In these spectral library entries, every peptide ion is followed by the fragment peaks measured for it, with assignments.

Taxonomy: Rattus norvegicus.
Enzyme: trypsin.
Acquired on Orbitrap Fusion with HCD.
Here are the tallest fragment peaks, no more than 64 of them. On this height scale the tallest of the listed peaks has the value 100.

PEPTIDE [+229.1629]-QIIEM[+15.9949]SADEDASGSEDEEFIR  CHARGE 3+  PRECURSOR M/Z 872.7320
120.081 11 imm F
136.076 8
138.055 6
158.092 8 y1-NH3+
159.076 5
167.081 12
173.149 6
175.119 25 y1+
176.159 4
181.061 4
186.153 8
188.159 10
195.684 4
199.071 7
199.108 9
212.103 5
213.087 8
217.082 6
227.067 4
227.102 12
230.066 5
230.170 100 whole tag
230.176 6
241.082 7
243.134 4
245.077 11
247.196 6
248.172 6
248.181 45
256.093 5 internal-SAD-H2O
259.075 4
259.093 4
271.177 6 y2-NH3+
273.212 7
274.103 4 internal-SAD
277.085 4
288.203 7 y2+
289.832 4
299.087 9
317.202 10
330.233 5 a1+
345.198 12
356.109 4
358.229 24 b1+
365.240 6
376.277 36
391.195 8
443.318 4 a2+
471.313 32 b2+
490.320 5
506.324 5
584.398 33 b3+
602.373 5
658.285 5
693.357 11 y5+
711.166 4
713.441 35 b4+
729.363 5
829.435 8
860.476 6 b5+
1081.482 8 y9+
1168.509 5 y10+
1225.243 4
1506.172 6
ID confidence: confident

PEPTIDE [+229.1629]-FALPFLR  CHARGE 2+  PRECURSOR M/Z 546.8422
120.081 26 imm F
136.076 7
156.113 4
158.092 10 y1-NH3+
159.092 5
175.119 43 y1+
186.153 3
188.160 6
196.131 4
199.031 3
217.134 13 internal-PF-CO
230.170 52 whole tag
230.176 3
233.165 3
245.128 15 internal-PF
248.181 21
256.144 4
271.177 15 y2-NH3+
272.139 3
284.139 8
288.203 4 y2+
343.254 3
349.244 10 a1+
358.213 11 internal-LPF
361.211 4
365.239 11
375.239 4
376.277 12
377.239 19 b1+
418.245 4 y3-NH3+
420.281 7 a2+
433.297 6
448.276 47 b2+
472.292 5
473.329 3
476.279 3
498.272 3
515.298 29 y4-NH3+
532.326 19 y4+
533.293 10
533.365 8 a3+
561.360 100 b3+
581.296 17
597.291 10
604.367 7
628.381 4 y5-NH3+
632.361 12
645.411 8 y5+
652.369 6
658.413 5 b4+
668.364 6
680.364 17
696.359 19
716.446 19 y6+
745.445 6
777.486 11 a5+
793.449 6
805.481 29 b5+
809.444 5
863.513 13
917.524 4
934.550 38
937.561 22
938.557 30
ID confidence: confident

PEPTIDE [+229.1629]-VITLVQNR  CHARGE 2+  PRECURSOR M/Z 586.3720
120.081 4
158.092 8 y1-NH3+
175.119 21 y1+
176.160 5
186.153 5
187.144 5 internal-IT-CO
188.160 9
197.128 4 internal-IT-H2O
215.139 5 internal-IT
228.134 4 internal-VQ
230.170 100 whole tag
230.176 6
248.181 28
255.109 4
272.135 12 y2-NH3+
289.162 4 y2+
297.705 8
301.244 20 a1+
310.212 8
311.702 5
314.207 4 internal-TLV
329.239 26 b1+
354.247 4
354.748 4
365.239 6
366.141 7
368.244 4
368.746 4
376.276 17
382.183 4
383.167 6
390.267 4
400.194 7 y3-NH3+
403.763 5
404.264 7
417.220 6 y3+
442.323 16 b2+
454.286 4
454.788 8
468.283 9
468.786 15
499.344 5
516.289 5 y4+
518.822 3
525.360 9 b3-H2O+
543.370 39 b3+
612.428 4
628.460 6 a4+
629.373 5 y5+
638.444 11 b4-H2O+
650.376 4
656.454 36 b4+
721.411 4
730.420 15 y6+
755.522 15 b5+
843.503 25 y7+
883.581 4 b6+
936.561 3
942.572 10
996.584 4
999.594 3
1013.609 26
1016.620 16
1017.616 23
ID confidence: confident

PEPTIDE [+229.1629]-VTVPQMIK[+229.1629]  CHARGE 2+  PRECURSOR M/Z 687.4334
120.081 8
136.075 3
158.092 3
173.150 4
175.119 10
176.160 4
186.153 6
188.160 8
217.133 3
226.119 13
228.134 3
230.170 100 whole tag
235.119 4
245.128 3
248.181 46
259.197 3
287.192 11
301.244 18 a1+
315.259 4
318.123 6
329.239 24 b1+
343.254 7
357.159 11 internal-PQM
365.239 6
372.281 14
376.276 41 y1+
386.261 11
389.161 3
400.276 17
402.291 5 a2+
412.276 7 b2-H2O+
420.256 6
430.287 38 b2+
471.313 3
475.345 10
484.777 6
485.365 3
486.213 14
489.360 10 y2+
498.775 7
501.360 10 a3+
503.240 8
511.344 4 b3-H2O+
513.360 12
528.293 3
529.355 17 b3+
542.290 9
588.356 4
620.401 10 y3+
627.403 31
671.394 3
747.361 9
748.460 3 y4+
754.466 3 b5+
844.376 3
845.512 32 y5+
861.404 4
944.581 3 y6+
974.489 4
996.539 3
1215.630 7
1216.631 7
1218.641 4
1219.636 5
ID confidence: confident

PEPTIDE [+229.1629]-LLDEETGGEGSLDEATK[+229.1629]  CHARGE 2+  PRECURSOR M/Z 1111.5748
158.092 3
173.149 4
175.119 11
175.156 3
176.159 5
181.599 5
186.153 6
188.159 8
199.107 3
201.123 2 internal-SL
211.108 2
215.139 2
217.082 2 internal-DE-CO
227.102 3
229.118 3 internal-LD
229.167 3
229.186 2
230.170 100 whole tag
230.176 4
245.077 4 internal-DE
248.180 4
259.092 2 internal-EE
268.129 2
271.177 2
288.203 5
301.114 3 internal-GGEG
310.176 2
314.136 2
315.259 26 a1+
343.254 33 b1+
356.145 8
376.276 20 y1+
417.246 2
428.343 4 a2+
450.235 2
456.339 13 b2+
473.366 2
477.324 12 y2+
499.381 2
502.298 3
548.361 12 y3+
571.366 50 b3+
602.298 5
626.313 2
627.318 2
659.393 5 y4-H2O+
672.413 7 a4+
673.335 2
677.404 14 y4+
700.409 16 b4+
792.431 5 y5+
801.456 9 a5+
829.451 13 b5+
902.505 3 a6+
930.500 4 b6+
987.523 4 b7+
1044.542 6 b8+
1049.567 4 y8+
1093.565 2
1173.584 5 b9+
1230.604 2 b10+
1235.632 3 y10+
1292.658 3 y11+
1317.635 2 b11+
ID confidence: confident